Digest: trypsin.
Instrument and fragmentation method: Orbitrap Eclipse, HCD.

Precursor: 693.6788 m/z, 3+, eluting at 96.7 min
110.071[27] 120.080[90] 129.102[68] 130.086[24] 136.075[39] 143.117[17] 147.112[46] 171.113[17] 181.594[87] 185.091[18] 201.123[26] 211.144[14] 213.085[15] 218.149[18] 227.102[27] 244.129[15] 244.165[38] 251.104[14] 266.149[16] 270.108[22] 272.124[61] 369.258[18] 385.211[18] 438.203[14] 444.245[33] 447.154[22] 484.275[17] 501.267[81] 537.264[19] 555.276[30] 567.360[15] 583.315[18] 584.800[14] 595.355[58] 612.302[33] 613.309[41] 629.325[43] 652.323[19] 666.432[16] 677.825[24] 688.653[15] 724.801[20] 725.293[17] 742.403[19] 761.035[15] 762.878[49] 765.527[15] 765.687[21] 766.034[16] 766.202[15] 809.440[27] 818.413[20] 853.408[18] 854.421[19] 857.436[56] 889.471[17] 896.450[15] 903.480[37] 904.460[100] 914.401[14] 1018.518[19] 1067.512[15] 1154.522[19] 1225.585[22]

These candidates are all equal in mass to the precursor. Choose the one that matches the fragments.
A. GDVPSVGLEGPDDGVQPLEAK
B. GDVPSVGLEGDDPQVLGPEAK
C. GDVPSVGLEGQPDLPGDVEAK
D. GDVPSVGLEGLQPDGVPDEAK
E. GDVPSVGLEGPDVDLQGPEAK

Candidate E, GDVPSVGLEGPDVDLQGPEAK. The counts of b and y ions that match are 12 for A, 14 for B, 12 for C, 12 for D and 17 for E.

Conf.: 99%
Peak identities:
904.460 y18++
501.267 y5+
129.102 y1-H2O+
272.124 b3+
857.436 y8+
762.878 y15++
147.112 y1+
629.325 y6+
613.309 y12++
444.245 y4+
612.302 b7+
555.276 b6+
227.102 int PE
201.123 y2-NH3+
130.086 y1-NH3+
677.825 y13++
1225.585 y12+
270.108 int GPD
537.264 b6-H2O+
742.403 y7+
854.421 b9+
185.091 int PS
218.149 y2+
171.113 int GL
143.117 int GL-CO
213.085 int PD
244.129 a3+
584.800 y11++
438.203 b5-H2O+